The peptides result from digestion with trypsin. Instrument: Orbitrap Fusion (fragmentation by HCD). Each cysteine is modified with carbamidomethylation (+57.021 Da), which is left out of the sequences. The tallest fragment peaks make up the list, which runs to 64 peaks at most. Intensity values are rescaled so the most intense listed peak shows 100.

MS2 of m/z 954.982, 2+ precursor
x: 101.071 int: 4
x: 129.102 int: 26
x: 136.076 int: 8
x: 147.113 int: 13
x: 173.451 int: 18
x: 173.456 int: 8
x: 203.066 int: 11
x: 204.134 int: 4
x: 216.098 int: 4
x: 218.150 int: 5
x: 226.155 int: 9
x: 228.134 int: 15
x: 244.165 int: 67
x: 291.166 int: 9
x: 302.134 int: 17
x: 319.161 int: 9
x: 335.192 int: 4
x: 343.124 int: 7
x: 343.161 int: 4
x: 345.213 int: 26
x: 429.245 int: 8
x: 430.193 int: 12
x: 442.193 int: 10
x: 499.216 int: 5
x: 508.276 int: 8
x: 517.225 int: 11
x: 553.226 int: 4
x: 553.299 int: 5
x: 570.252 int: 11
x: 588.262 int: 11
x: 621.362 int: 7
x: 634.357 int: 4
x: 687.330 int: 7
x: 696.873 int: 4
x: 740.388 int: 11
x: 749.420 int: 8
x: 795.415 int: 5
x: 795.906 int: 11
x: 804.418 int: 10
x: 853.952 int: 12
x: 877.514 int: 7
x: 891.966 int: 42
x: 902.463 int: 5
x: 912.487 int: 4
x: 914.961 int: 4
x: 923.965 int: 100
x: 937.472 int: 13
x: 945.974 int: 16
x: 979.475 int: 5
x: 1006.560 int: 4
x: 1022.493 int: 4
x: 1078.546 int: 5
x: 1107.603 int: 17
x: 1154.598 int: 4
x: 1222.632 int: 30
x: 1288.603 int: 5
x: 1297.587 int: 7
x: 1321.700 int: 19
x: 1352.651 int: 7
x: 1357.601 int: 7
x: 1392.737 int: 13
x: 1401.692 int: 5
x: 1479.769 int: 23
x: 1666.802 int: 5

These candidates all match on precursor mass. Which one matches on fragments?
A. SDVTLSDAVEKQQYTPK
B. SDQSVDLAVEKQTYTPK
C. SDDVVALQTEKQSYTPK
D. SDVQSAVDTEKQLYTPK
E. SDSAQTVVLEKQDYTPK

Answer: D
How many b and y ions match? 9 for A, 10 for B, 7 for C, 25 for D and 7 for E.

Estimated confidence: 99%
What each peak is: 101.071 (Imm-Q) | 129.102 (y1-H2O+) | 136.076 (Imm-Y) | 147.113 (y1+) | 203.066 (b2+) | 216.098 (internal QS) | 226.155 (y2-H2O+) | 228.134 (internal VQ) | 244.165 (y2+) | 302.134 (b3+) | 343.161 (internal DVQ) | 345.213 (y3+) | 430.193 (b4+) | 499.216 (b5-H2O+) | 508.276 (y4+) | 517.225 (b5+) | 570.252 (b6-H2O+) | 588.262 (b6+) | 621.362 (y5+) | 687.330 (b7+) | 696.873 (y12++) | 740.388 (y13++) | 749.420 (y6+) | 795.415 (y14-H2O++) | 795.906 (y14-NH3++) | 804.418 (y14++) | 853.952 (y15++) | 877.514 (y7+) | 902.463 (y16-H2O++) | 945.974 (precursor-H2O++) | 1006.560 (y8+) | 1107.603 (y9+) | 1222.632 (y10+) | 1288.603 (b12+) | 1321.700 (y11+) | 1392.737 (y12+) | 1401.692 (b13+) | 1479.769 (y13+)